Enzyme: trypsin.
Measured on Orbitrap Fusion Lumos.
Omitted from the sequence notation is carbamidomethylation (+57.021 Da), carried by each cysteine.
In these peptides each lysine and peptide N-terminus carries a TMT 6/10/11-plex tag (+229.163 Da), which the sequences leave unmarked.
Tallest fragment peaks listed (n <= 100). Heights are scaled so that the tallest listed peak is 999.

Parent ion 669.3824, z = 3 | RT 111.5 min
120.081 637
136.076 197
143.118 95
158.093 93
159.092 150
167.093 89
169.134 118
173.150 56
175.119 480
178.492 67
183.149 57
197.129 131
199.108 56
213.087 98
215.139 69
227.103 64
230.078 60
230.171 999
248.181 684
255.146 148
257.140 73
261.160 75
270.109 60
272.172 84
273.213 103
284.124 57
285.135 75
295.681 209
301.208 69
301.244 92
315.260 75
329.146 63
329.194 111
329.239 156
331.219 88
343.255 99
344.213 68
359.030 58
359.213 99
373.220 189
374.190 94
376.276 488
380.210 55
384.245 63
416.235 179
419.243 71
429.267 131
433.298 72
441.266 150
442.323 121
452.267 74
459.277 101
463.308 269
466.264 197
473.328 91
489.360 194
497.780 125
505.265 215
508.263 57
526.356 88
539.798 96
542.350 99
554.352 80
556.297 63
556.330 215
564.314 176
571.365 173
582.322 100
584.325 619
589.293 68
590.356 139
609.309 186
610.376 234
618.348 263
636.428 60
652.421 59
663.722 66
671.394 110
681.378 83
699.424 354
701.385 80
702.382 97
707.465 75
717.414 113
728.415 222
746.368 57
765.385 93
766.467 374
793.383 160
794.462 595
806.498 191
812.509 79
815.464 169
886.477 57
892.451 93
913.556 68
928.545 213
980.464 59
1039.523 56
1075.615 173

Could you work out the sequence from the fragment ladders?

A precursor at m/z 669.3824 with charge 3+ means a neutral mass of 2005.125 Da.

y series (read from the C-terminus; start 19.018, water plus a proton):
y1 175.119: +156.101 = R
y2 272.172: +97.053 = P
y3 373.220: +101.048 = T
y5 589.293: +216.073 = perhaps D + T, or E + S (order unknown)
y6 702.382: +113.089 = L/I
y7 815.464: +113.082 = L/I
y8 928.545: +113.081 = L/I
y9 1075.615: +147.070 = F
Remainder from the last y ion to MH+: 930.52 = a gap (residues unknown)

With a proton (1.007) as the starting point, the b ladder from the N-terminus reads:
b1 359.213: +358.206 = E with the terminal +229.16
b2 416.235: +57.022 = G
b4 584.325: +168.090 = perhaps A + P (order unknown)
b5 681.378: +97.053 = P
b6 794.462: +113.084 = L/I

b 794.462 plus y 1075.615 differs from the neutral mass plus two protons by 137.06 = H

These steps get as far as EG<168.090>PLHFLLL<216.073>TPR, leaving the gaps open. Any L could be I.

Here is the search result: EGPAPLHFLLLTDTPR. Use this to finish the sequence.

168.090: PA, 168.090 by calculation
216.073: TD, 216.075 by calculation
Peptide mass: 2005.120 Da (calculated).

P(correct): 99%
Peaks accounted for: 120.081 (immonium F) | 158.093 (y1-17) | 175.119 (y1) | 230.171 (tag ion) | 255.146 (y2-17) | 272.172 (y2) | 331.219 (a1) | 359.213 (b1) | 373.220 (y3) | 416.235 (b2) | 419.243 (internal APLH) | 466.264 (b7^2+) | 539.798 (b8^2+) | 556.330 (a4) | 584.325 (b4) | 589.293 (y5) | 681.378 (b5) | 702.382 (y6) | 766.467 (a6) | 794.462 (b6) | 815.464 (y7) | 928.545 (y8) | 1075.615 (y9)